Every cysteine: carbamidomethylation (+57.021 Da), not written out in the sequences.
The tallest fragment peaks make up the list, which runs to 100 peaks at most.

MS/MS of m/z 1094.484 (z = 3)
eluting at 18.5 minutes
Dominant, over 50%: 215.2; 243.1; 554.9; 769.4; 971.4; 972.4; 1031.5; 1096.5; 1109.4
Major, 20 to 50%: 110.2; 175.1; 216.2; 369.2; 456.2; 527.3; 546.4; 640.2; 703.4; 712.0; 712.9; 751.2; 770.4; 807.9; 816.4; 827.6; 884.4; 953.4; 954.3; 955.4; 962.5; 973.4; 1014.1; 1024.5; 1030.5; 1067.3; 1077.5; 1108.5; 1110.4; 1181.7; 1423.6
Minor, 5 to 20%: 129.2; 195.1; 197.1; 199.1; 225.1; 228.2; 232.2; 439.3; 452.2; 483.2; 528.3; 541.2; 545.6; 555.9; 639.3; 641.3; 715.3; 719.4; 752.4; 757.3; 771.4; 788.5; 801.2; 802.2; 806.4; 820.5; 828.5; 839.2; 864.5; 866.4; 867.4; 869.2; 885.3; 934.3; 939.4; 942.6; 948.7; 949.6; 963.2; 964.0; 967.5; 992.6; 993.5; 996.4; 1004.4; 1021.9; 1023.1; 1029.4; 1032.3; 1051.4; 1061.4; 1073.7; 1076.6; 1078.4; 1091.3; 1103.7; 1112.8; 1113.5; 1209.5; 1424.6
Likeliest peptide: EILNTDSM[Oxidation]HYHGSNAGN[Deamidated]GGTVHSDEIASHGR via the M+1 peak
Probability correct: 85%
Explained intensity: 39%
Bonds covered: 14 of 30
Residues the ladder does not order: E1-I2, L3-H9, Y10-H11, G12-N17, G18-V21
Annotated peaks: 215.2 [a(2)]; 769.4 [y(7)]; 971.4 [y(9)]; 554.9 [y(10)++]; 243.1 [b(2)]; 972.4 [y(9) isotope]; 1108.5 [y(10)]; 712.0 [y(14)++]; 770.4 [y(7) isotope]; 640.2 [y(6)]; 369.2 [y(3)]; 527.3 [y(5)]; 953.4 [y(9)-H2O or y(20)-H2O++]; 884.4 [y(8)]; 175.1 [y(1)]; 962.5 [y(20)++]; 456.2 [y(4)]; 110.2 [Imm-H]; 225.1 [b(2)-H2O]; 885.3 [y(8) isotope]; 1112.8 [y(22)++]; 232.2 [y(2)]; 866.4 [y(8)-H2O]; 641.3 [y(6) isotope]

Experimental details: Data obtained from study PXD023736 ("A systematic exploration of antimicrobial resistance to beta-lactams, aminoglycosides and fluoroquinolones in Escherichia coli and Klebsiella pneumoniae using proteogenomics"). The biological source of the sample is Escherichia coli. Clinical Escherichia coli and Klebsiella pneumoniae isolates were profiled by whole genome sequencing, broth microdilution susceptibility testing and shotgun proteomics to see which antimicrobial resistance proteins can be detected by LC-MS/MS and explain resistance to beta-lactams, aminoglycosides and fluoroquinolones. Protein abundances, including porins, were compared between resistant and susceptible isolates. Sample conditions: material: cell pellet; medium: Mueller-Hinton II broth; time: overnight culture. Proteins were subjected to digestion with trypsin. Instrument and fragmentation method: Orbitrap Fusion Lumos, HCD. Expect fragment mass errors of up to 0.5 m/z.